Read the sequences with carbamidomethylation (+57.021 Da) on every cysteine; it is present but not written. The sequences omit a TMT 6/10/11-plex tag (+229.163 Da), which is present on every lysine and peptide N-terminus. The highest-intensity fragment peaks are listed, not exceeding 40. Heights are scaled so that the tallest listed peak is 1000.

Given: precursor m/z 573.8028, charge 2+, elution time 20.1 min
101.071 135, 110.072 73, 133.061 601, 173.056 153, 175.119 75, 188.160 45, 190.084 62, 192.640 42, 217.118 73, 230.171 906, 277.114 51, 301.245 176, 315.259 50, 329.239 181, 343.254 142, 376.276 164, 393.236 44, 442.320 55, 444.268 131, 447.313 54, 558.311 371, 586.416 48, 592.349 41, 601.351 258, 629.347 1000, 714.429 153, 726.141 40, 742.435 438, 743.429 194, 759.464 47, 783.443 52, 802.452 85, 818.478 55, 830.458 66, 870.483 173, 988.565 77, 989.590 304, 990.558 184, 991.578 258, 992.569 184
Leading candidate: VDNALQSGN
Confidence in the match: secure
Lower-ranked matches: -
Modified residues: only the fixed ones; Chemical formula: C44[13C]4H80N13[15N]O18; Calculated monoisotopic mass: 1145.5880 Da; Precursor mass error: +2.7 ppm; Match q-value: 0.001; Precursor neutral mass: 1145.591 Da; Cleavage: one end was not made by the enzyme; Order taken from the database: none
Identified fragments:
mz,ion
101.071,immonium Q
133.061,y(1)
173.056,y(2)-NH3
190.084,y(2)
230.171,tag ion
277.114,y(3)
301.245,a(1)
329.239,b(1)
444.268,b(2)
558.311,b(3)
601.351,a(4)
629.347,b(4)
742.435,b(5)
870.483,b(6)

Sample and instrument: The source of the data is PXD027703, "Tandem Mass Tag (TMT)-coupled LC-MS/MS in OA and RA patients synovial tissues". The sample was taken from Homo sapiens. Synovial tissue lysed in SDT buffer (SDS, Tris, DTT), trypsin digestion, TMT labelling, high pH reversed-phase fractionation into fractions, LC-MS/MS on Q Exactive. Sample details: run type: fraction series; material: synovial tissue; mixed groups: rheumatoid arthritis pools and osteoarthritis pools; extract: high pH reversed-phase peptide fraction. Peptides were generated by digestion with trypsin. Peptides were fragmented with HCD and the spectra were recorded on Q Exactive.